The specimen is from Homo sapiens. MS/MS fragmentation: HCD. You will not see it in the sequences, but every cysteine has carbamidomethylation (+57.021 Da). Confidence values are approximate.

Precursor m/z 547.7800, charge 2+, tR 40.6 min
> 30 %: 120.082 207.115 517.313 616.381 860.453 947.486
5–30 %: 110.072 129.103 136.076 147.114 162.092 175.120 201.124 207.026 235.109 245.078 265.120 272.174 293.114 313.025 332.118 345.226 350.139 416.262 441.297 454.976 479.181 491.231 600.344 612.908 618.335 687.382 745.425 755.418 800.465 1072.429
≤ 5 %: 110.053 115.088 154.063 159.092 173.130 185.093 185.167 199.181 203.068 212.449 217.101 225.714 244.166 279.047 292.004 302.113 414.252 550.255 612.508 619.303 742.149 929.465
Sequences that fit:
#1 FSDEVTAGLR: 99%
Modified residues: none | Calculated monoisotopic mass: 1093.5404 Da | Mass error: +4.6 ppm | Matched intensity: 64% | Bond coverage: 8 of 9 | Source protein: 116 kDa U5 small nuclear ribonucleoprotein component (EFTUD2, Q15029) | Location: 211-220 | Measured neutral mass: 1093.545 Da
Peak annotations: immonium F = 120.082, int VT-CO = 173.130, y1 = 175.120, int VT = 201.124, int SD = 203.068, a2 = 207.115, b2-H2O = 217.101, b2 = 235.109, int DE = 245.078, y3 = 345.226, b3 = 350.139, y4 = 416.262, b4 = 479.181, y5 = 517.313, y6 = 616.381, y7 = 745.425, y8 = 860.453, y9 = 947.486